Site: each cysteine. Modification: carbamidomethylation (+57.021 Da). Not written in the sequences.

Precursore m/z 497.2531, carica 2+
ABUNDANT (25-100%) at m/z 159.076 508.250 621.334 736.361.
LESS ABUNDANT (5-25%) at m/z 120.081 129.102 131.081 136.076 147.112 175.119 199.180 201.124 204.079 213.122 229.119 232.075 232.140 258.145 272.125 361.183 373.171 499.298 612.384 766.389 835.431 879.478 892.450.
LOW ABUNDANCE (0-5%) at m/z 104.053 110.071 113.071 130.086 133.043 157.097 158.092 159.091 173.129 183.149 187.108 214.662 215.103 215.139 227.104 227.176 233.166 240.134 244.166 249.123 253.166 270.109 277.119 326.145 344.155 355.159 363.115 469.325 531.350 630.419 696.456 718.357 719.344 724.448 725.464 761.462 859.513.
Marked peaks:
* 175.12 = y1 +R
* 232.14 = y2 +G
* 361.18 = y3 +E
* 508.25 = y4 +F
* 621.33 = y5 +L
* 736.36 = y6 +D
* 835.43 = y7 +V
* 892.45 = y8 +G
* 159.08 = b2 +TG
* 258.15 = b3 +V
* 373.17 = b4 +D
* 158.09 = y1-NH3
* 344.16 = y3-NH3
* 718.36 = y6-H2O
* 240.13 = b3-H2O
* 355.16 = b4-H2O
* 131.08 = a2
* 129.10 = int. GV-CO
* 157.10 = int. GV
* 187.11 = int. VD-CO
* 201.12 = int. DL-CO
* 215.10 = int. VD
* 229.12 = int. DL
* 249.12 = int. FE-CO
* 272.13 = int. GVD
* 277.12 = int. FE
* 120.08 = immonium F
Match: TGVDLFEGR (prob. 0.99)
PTMs: none
Chemical formula: C43H68N12O15
Precursor mass error: -1.1 ppm
Explained intensity: 69%
Bond coverage: 8 of 8

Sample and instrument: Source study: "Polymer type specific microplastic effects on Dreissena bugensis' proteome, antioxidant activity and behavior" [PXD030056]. Sample source (organism): Dreissena rostriformis bugensis. Recorded for this sample: material: digestive gland. Cleaved with trypsin. Instrument | Q Exactive HF-X.